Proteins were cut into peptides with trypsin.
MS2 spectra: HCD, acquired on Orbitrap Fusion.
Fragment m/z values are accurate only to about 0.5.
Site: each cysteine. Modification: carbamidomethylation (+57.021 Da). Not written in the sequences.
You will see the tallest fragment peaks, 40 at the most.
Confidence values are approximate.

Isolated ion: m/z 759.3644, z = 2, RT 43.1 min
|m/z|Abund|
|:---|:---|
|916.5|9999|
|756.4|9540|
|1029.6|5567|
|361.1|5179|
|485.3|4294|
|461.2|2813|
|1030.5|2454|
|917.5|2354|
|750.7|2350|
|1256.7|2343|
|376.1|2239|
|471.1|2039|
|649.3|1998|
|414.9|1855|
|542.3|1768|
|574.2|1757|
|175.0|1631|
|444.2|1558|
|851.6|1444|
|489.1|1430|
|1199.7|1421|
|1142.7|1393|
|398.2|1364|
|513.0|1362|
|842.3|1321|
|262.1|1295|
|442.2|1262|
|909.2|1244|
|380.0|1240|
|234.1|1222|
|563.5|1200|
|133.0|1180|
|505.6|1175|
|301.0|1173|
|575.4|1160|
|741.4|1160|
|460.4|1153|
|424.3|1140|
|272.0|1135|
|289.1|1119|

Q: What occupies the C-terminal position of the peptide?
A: Arginine (R)

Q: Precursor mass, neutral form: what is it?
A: Multiplying (m/z − 1.00728) by 2 gives a neutral mass of 1516.714 Da.

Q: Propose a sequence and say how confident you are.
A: CTGGLICPAQGVER - confident, 99%

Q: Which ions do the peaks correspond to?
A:
a1: 133.0
y1: 175.0
a2: 234.1
b2: 262.1
b3-H2O: 301.0
b4: 376.1
y4: 460.4
a5: 461.2
prec-H2O++: 750.7
y7: 756.4
y8: 916.5
y8 isotope: 917.5
y9: 1029.6
y9 isotope: 1030.5
y10: 1142.7
y11: 1199.7
y12: 1256.7

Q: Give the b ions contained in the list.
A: b2 and b4.